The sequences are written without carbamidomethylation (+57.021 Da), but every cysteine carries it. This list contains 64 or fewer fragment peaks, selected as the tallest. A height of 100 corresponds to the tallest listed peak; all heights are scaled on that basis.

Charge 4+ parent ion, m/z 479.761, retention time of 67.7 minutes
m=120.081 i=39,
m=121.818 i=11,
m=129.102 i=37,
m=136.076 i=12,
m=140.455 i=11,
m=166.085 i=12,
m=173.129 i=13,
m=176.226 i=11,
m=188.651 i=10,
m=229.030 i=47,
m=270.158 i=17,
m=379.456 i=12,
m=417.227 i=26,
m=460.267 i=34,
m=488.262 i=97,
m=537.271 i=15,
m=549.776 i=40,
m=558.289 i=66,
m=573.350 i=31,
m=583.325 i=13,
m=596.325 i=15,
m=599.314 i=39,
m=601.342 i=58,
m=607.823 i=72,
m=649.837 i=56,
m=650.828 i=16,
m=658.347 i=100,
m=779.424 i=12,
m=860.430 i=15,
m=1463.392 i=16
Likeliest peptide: [Acetyl]-ARFALTVVRHGETRFN, probable
Modified residues: acetylation on the N-terminus; Formula: C85H134N28O23; Monoisotopic mass: 1915.0177 Da; Explained intensity: 74%; Cleavages seen: 7 of 15; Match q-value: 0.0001; Organism: Homo sapiens; Measured neutral mass: 1915.015 Da; Residues whose order the peaks leave open: A1-R2, V8-E12, T13-N16
Peak annotations: 120.081 -> imm F | 270.158 -> b2 | 417.227 -> b3 | 460.267 -> a4 | 488.262 -> b4 | 537.271 -> y4 | 549.776 -> y9-NH3++ | 558.289 -> y9++ | 573.350 -> a5 | 583.325 -> b5-H2O | 599.314 -> y10-NH3++ | 601.342 -> b5 | 607.823 -> y10++ | 649.837 -> y11-NH3++ | 658.347 -> y11++

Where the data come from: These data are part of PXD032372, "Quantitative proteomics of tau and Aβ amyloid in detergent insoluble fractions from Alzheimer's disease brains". The sample was prepared from Homo sapiens. The sample: material: frontal cortex; clinical group: Alzheimer's disease. Digestion of the proteins employed Lys-N. The fragmentation method was HCD, and the measurements were made on Orbitrap Eclipse.